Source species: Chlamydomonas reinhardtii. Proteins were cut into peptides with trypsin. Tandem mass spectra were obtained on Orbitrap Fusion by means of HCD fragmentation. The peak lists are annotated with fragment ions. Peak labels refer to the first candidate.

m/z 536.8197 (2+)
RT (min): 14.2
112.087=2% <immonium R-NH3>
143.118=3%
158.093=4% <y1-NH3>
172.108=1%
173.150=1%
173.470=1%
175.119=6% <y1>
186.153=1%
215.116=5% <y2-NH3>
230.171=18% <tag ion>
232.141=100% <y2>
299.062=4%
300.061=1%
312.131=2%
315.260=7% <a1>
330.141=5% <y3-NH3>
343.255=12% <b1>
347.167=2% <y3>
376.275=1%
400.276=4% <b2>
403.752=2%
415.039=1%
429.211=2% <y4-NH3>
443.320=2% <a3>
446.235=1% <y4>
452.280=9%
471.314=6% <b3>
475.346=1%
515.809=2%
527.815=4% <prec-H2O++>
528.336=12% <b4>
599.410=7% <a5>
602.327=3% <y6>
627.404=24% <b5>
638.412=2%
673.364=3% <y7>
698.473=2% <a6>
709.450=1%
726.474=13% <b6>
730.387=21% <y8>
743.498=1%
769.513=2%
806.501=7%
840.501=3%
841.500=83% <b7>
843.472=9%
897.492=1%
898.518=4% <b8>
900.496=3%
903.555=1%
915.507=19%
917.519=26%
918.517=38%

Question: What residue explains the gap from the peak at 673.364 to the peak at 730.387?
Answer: The distance between the peaks is 57.023, which fits the residue mass of glycine (G), 57.021.

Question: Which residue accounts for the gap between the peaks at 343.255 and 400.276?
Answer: Taking the difference yields 57.021, in agreement with glycine (G), residue mass 57.021.

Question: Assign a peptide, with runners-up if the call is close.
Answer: [TMT6plex]-LGAGVVDGR, firm